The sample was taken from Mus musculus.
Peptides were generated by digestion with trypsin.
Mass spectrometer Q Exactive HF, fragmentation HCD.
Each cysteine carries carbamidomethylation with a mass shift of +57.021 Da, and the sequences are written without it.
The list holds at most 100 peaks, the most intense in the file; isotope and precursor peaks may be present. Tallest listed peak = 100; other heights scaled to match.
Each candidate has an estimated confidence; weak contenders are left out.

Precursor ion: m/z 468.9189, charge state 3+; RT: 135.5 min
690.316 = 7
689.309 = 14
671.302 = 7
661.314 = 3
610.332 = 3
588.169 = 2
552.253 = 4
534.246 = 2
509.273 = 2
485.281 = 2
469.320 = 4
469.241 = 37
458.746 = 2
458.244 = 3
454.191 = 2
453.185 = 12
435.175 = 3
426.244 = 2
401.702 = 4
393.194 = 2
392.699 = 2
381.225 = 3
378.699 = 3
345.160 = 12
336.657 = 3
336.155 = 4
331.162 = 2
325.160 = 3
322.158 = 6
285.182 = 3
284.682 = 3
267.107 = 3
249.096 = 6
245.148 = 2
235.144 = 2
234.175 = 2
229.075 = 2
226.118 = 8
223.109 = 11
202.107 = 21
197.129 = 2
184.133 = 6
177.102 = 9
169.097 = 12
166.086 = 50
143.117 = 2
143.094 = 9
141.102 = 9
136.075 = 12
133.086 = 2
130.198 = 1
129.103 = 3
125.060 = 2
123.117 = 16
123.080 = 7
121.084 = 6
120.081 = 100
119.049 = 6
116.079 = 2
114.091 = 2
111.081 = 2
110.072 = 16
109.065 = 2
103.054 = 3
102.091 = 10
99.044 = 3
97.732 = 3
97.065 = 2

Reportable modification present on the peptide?
Nope.

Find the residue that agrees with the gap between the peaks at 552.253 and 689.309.
The gap is 137.056, which matches histidine (H), residue mass 137.059.

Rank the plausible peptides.
EHWVHILVPAGF
Estimated probability: 0.99

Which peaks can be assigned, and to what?
166.086 = y1; 223.109 = y2; 267.107 = b2; 453.185 = b3; 552.253 = b4; 689.309 = b5; 345.160 = b5(2+); 401.702 = b6(2+); 458.244 = b7(2+); 249.096 = b2-H2O; 435.175 = b3-H2O; 534.246 = b4-H2O; 671.302 = b5-H2O; 336.155 = b5-H2O(2+); 392.699 = b6-H2O(2+); 661.314 = a5; 141.102 = internal PA-CO; 169.097 = internal PA; 197.129 = internal VP; 226.118 = internal PAG; 110.072 = Imm-H; 120.081 = Imm-F; 121.084 = Imm-F isotope; 336.657 = b5-H2O(2+) isotope; 454.191 = b3 isotope; 458.746 = b7(2+) isotope; 690.316 = b5 isotope

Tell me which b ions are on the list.
b2, b3, b4, b5, b6 and b7.